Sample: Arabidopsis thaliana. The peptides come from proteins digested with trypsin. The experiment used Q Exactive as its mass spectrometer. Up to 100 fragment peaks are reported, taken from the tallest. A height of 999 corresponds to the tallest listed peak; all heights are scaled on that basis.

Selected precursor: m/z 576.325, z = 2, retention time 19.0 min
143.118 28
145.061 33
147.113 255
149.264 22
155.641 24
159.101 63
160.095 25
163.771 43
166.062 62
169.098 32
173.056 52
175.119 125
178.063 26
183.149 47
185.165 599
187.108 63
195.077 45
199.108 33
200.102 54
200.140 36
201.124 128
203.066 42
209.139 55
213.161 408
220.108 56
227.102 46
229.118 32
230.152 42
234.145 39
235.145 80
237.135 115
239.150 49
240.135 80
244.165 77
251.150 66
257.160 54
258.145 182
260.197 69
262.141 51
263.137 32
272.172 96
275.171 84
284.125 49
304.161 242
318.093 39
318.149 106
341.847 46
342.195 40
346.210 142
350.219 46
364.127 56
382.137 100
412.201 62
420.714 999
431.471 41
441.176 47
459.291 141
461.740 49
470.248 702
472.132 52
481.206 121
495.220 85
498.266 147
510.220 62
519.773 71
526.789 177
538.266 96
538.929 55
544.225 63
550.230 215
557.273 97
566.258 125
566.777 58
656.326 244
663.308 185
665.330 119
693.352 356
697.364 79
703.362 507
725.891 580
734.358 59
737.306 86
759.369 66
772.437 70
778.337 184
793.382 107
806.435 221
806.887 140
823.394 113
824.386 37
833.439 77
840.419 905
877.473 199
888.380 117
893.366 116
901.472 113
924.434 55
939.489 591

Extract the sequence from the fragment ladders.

With a charge of 2+, the precursor at m/z 576.325 amounts to 1150.635 Da as a neutral molecule.

y series read C-terminus first; origin at water plus a proton (19.018):
y1 147.113: +128.095 = K
y2 275.171: +128.058 = Q
y3 346.210: +71.039 = A
y4 459.291: +113.081 = L/I
y6 703.362: +244.071 = a gap that could be D + E, or M(+15.99) + P
y7 840.419: +137.057 = H
y8 939.489: +99.070 = V
Last y ion to whole peptide (MH+): 212.15 = a gap that could be L/I + V

b ladder from the N-terminus, baseline proton = 1.007:
b2 213.161: +212.154 = a gap that could be L/I + V
b ion 693.352: +480.191 = a gap of unknown composition
b ion 806.435: +113.083 = L/I
b ion 877.473: +71.038 = A
Step from the final b ion to the whole peptide (MH+ - H2O): 256.16 = a gap that could be K + Q

What the steps support is (212.154 Da)VH(244.071 Da)LAQK; they leave the rest open. L stands for leucine or isoleucine, which have the same mass.

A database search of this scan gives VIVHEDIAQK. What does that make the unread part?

212.154: VI, 212.152 by calculation
244.071: ED, 244.070 by calculation
The peptide's calculated mass is 1150.635 Da.

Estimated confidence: 0.99
Assignments: 147.113 = y1, 275.171 = y2, 346.210 = y3, 459.291 = y4, 703.362 = y6, 840.419 = y7, 420.714 = y7²⁺, 939.489 = y8, 470.248 = y8²⁺, 526.789 = y9²⁺, 213.161 = b2, 693.352 = b6, 806.435 = b7, 877.473 = b8, 257.160 = y2-H2O, 258.145 = y2-NH3, 823.394 = y7-NH3, 412.201 = y7-NH3²⁺, 461.740 = y8-NH3²⁺, 185.165 = a2, 200.102 = int(AQ), 201.124 = int(DI-CO), 209.139 = int(VH-CO), 229.118 = int(DI), 237.135 = int(VH), 350.219 = int(IVH), 364.127 = int(HED-H2O), 382.137 = int(HED), 481.206 = int(VHED), 495.220 = int(HEDI)